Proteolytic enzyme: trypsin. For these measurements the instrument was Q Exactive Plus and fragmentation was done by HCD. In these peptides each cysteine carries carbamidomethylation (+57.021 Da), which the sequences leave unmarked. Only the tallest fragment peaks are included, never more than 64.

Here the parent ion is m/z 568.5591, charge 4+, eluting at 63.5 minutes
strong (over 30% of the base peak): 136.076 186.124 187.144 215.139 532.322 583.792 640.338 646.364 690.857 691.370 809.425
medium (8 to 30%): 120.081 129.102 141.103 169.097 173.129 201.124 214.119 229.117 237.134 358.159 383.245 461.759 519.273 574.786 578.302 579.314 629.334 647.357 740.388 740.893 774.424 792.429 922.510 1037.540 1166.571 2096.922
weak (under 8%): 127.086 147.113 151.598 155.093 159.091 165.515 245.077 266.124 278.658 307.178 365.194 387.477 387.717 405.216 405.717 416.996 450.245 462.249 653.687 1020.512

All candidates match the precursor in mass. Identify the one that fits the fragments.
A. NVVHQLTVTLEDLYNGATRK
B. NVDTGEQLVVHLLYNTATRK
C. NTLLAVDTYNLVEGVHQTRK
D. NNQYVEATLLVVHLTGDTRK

Candidate A, NVVHQLTVTLEDLYNGATRK.

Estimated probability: 99%
Peak annotations: y1-H2O (129.102) | imm(Y) (136.076) | y1 (147.113) | int(TV-CO) (173.129) | a2 (186.124) | int(LT-CO) (187.144) | int(TV) (201.124) | b2 (214.119) | int(LT) (215.139) | int(DL) (229.117) | int(VH) (237.134) | int(ED) (245.077) | int(HQ) (266.124) | int(LED) (358.159) | int(VHQ) (365.194) | b7-H2O^2 (387.717) | y7^2 (405.216) | y7^2 isotope (405.717) | b4 (450.245) | y8^2 (461.759) | y9^2 (519.273) | y5 (532.322) | y10-H2O^2 (574.786) | b5 (578.302) | y10^2 (583.792) | y6-NH3 (629.334) | y11^2 (640.338) | y6 (646.364) | y17^3 (653.687) | y12^2 (690.857) | y13^2 (740.388) | y13^2 isotope (740.893) | b7-H2O (774.424) | b7 (792.429) | y7 (809.425) | y8 (922.510) | y9-NH3 (1020.512) | y9 (1037.540) | y10 (1166.571)